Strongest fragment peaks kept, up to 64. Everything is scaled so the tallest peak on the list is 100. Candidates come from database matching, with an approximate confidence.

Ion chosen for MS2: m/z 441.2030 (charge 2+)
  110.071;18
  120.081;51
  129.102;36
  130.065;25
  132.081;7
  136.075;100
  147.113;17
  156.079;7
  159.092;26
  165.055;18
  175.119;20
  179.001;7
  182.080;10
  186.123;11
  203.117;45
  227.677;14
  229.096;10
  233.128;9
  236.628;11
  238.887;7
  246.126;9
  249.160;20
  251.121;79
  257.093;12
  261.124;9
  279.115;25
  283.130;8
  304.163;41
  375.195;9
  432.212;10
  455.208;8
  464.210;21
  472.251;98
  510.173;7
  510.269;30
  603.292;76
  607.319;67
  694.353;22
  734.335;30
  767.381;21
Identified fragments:
175.119 y1 +R
304.163 y2 +E
375.195 y3 +A
472.251 y4 +P
236.628 y4 2+
603.292 y5 +M
734.335 y6 +M
279.115 b2 +FM
251.121 a2
120.081 F immonium
Top hit: FMMPAER (prob. 99%)
Chemical formula: C38H60N10O10S2
Precursor error: -2.4 ppm
Share of listed intensity explained: 42%
Backbone bonds with an ion: 6 of 6
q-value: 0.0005
Observed mass: 880.391 Da

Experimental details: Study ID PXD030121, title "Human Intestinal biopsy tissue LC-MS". organism=Homo sapiens. Experimental condition: material: colon biopsy tissue; clinical group: severe ulcerative colitis; treatment: none (no infliximab history). The peptides come from proteins digested with trypsin. Instrument: Orbitrap Exploris 480; fragmentation: HCD.